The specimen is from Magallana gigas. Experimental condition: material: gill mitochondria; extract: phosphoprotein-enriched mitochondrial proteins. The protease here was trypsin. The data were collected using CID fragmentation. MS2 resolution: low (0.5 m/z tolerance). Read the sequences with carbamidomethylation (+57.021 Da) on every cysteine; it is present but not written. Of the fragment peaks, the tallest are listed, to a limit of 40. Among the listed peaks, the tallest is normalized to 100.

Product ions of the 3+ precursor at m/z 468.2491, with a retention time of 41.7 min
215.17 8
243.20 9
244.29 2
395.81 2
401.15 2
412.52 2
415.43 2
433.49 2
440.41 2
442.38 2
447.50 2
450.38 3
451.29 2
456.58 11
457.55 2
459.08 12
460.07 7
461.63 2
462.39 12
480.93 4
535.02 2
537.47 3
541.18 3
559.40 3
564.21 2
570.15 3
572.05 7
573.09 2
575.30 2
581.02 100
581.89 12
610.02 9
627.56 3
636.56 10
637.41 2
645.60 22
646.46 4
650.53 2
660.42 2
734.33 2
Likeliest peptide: LESIHYTVQQGK [0.99]
PTMs: none
Molecular formula: C62H99N17O20
Backbone bonds with an ion: 7 of 11
Neutral mass: 1401.725 Da
Explained peaks: 581.02 [y10²⁺]; 645.60 [y11²⁺]; 462.39 [parent-H2O³⁺]; 636.56 [y11-H2O²⁺]; 243.20 [b2]; 215.17 [a2]; 480.93 [y8²⁺]; 559.40 [y5]; 537.47 [y9²⁺]; 660.42 [y6]; 412.52 [y7²⁺]